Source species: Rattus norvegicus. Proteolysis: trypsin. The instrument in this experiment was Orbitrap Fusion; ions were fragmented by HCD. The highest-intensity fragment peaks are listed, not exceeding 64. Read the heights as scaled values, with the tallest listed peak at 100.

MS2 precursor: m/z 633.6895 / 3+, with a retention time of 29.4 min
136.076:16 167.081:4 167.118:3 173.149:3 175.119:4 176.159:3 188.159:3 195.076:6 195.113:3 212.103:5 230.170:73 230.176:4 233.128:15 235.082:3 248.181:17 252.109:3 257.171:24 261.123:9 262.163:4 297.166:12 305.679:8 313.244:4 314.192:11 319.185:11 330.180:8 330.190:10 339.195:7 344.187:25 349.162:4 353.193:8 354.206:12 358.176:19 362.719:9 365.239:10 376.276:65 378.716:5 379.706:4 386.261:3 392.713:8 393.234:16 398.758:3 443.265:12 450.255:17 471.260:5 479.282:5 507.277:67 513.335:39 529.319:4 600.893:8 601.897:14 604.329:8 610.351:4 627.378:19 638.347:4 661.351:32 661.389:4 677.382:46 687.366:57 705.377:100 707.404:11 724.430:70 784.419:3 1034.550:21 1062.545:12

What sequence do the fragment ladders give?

Precursor neutral mass is 1898.047 Da (m/z 633.6895, charge state 3+).

Starting from water plus a proton (19.018), the y series reads from the C-terminus:
y1 376.276: +357.258 = K(+229.16)
y2 513.335: +137.059 = H
y3 627.378: +114.043 = N
y4 724.430: +97.052 = P
Intact peptide (MH+) less the final y ion: 1174.62 = an unresolved gap

b ladder, starting at 1.007 for a proton, read from the N-terminus:
b1 393.234: +392.227 = Y with the terminal +229.16
b2 450.255: +57.021 = G
b3 507.277: +57.022 = G
b4 604.329: +97.052 = P
b5 705.377: +101.048 = T
b? 1062.545: +357.168 = an unresolved gap

The complement of y 724.430 lies 113.09 from b 1062.545: L/I

These singly charged ions give only part of the sequence: [TMT6plex]-YGGPT[357.168 Da]LPNHK[TMT6plex]. L is written for L/I.

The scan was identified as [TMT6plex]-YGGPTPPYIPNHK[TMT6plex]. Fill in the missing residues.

PPY weighs 357.169, for the gap of 357.168.
Calculated mass 1898.046 Da; observed 1898.047 Da.

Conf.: 99%
Peaks accounted for: 705.377 b(5), 230.170 intact tag, 724.430 y(4), 507.277 b(3), 376.276 y(1), 687.366 b(5)-H2O, 677.382 a(5), 513.335 y(2), 257.171 y(2)++, 1034.550 a(8), 627.378 y(3), 358.176 PPY internal, 450.255 b(2), 136.076 Y immonium, 393.234 b(1), 233.128 PY-CO internal, 354.206 y(4)-NH3++, 1062.545 b(8), 707.404 y(4)-NH3, 314.192 y(3)++, 365.239 a(1), 362.719 y(4)++, 261.123 PY internal, 604.329 b(4), 305.679 y(3)-NH3++, 479.282 a(3), 471.260 PPYI internal, 212.103 PN internal, 349.162 PNH internal, 610.351 y(3)-NH3, 252.109 NH internal, 167.118 PP-CO internal, 195.113 PP internal, 784.419 b(6)-H2O